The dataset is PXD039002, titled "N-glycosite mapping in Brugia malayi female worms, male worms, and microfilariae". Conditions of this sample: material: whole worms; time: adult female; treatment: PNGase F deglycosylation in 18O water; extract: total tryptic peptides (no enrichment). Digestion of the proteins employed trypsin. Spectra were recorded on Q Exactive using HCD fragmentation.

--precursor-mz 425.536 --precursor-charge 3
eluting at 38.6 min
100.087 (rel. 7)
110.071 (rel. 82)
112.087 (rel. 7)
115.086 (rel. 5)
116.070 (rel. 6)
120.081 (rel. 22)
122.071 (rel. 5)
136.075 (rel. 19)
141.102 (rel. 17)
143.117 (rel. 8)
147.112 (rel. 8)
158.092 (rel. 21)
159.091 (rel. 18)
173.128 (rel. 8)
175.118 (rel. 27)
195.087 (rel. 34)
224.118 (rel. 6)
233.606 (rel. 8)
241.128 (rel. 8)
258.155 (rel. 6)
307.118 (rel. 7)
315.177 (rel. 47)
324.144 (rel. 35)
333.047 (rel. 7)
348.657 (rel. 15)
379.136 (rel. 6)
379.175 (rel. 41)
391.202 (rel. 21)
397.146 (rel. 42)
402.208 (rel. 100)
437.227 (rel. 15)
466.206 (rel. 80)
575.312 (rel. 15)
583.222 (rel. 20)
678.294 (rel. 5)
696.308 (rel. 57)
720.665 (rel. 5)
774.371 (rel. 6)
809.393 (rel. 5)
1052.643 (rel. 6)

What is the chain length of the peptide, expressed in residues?
Peptide length = 11 residues.

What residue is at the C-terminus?
Arginine, written R.

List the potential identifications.
IWHGSDLSGM(ox)R (prob. 99%)

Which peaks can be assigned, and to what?
- imm. H, 110.071
- imm. R-NH3, 112.087
- y1-NH3, 158.092
- imm. W, 159.091
- y1, 175.118
- int HG, 195.087
- y4 2+, 233.606
- y2-CH4SO, 258.155
- y3-CH4SO, 315.177
- int WH, 324.144
- b6 2+, 348.657
- y3, 379.175
- int HGSD, 397.146
- y4-CH4SO, 402.208
- b3, 437.227
- y4, 466.206
- b6-H2O, 678.294
- b6, 696.308
- y8-CH4SO, 774.371
- b7, 809.393